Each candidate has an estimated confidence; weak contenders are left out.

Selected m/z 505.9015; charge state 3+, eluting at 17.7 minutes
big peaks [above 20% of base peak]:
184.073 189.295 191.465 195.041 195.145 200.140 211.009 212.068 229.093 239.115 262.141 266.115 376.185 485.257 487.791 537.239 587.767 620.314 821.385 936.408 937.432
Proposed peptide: NNITHDSNIMNDK
Assignment confidence: high, 99%
Also possible: none close
Modified residues: none
Bond coverage: 8 of 12
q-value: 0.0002
Neutral mass: 1514.683 Da
Order taken from the database: S7-N8, I9-M10, D12-K13
Peak assignments: b2-NH3 (212.068) | b2 (229.093) | int(TH) (239.115) | y2 (262.141) | y3 (376.185) | y9^2 (537.239) | y10^2 (587.767) | y5 (620.314) | y7 (821.385) | y8 (936.408)

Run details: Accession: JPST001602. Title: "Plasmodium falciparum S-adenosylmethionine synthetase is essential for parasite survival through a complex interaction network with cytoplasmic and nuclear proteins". Sample details: organism: Plasmodium falciparum; strain: NF54; extract: streptavidin pull-down of biotinylated proteins; method: nanoLC-MS/MS Orbitrap Exploris 480 DDA positive mode. Digest: trypsin. Precursors were fragmented using HCD.